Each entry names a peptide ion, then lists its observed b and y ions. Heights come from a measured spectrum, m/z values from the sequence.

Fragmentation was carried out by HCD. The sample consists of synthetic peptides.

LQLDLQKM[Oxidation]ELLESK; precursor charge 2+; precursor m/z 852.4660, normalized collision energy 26
234.145[1.00] "y2"
242.150[1.00] "b2"
470.261[0.33] "b4"
476.271[0.33] "y4"
731.895[1.00] "y12++"
993.529[0.33] "y8"

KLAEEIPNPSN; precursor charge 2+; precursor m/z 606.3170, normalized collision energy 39
133.061[0.34] "y1"
220.093[0.38] "y2"
242.186[0.07] "b2"
313.223[0.07] "b3"
317.146[1.00] "y3"
391.226[0.02] "b7++"
431.188[0.05] "y4"
442.266[0.08] "b4"
528.241[0.09] "y5"
571.309[0.30] "b5"
641.325[0.02] "y6"
684.393[0.85] "b6"
781.445[0.04] "b7"
895.488[0.43] "b8"

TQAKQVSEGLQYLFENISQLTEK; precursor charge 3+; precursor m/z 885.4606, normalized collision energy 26
147.113[0.12] "y1"
230.114[0.26] "b2"
276.155[0.16] "y2"
301.151[0.12] "b3"
377.203[0.49] "y3"
429.246[0.04] "b4"
465.238[0.16] "b9++"
490.287[0.34] "y4"
521.780[0.23] "b10++"
557.304[0.09] "b5"
585.809[0.86] "b11++"
604.812[0.09] "y10++"
618.346[0.22] "y5"
656.373[0.32] "b6"
661.354[0.05] "y11++"
667.341[0.86] "b12++"
705.378[0.93] "y6"
723.883[0.25] "b13++"
742.885[0.07] "y12++"
743.405[0.13] "b7"
797.417[0.08] "b14++"
806.914[0.04] "y13++"
818.462[0.21] "y7"
861.938[0.05] "b15++"
863.457[0.02] "y14++"
872.447[0.13] "b8"
918.960[0.07] "b16++"
929.469[0.16] "b9"
932.505[0.50] "y8"
975.502[0.17] "b17++"
1019.018[0.02] "b18++"
1042.553[0.24] "b10"
1061.547[0.59] "y9"
1083.047[0.02] "b19++"
1139.589[0.05] "b20++"
1170.611[0.23] "b11"
1208.616[1.00] "y10"
1213.134[0.02] "y21++"
1321.700[0.29] "y11"
1333.675[0.10] "b12"
1446.759[0.09] "b13"
1484.763[0.19] "y12"
1593.827[0.01] "b14"
1612.822[0.03] "y13"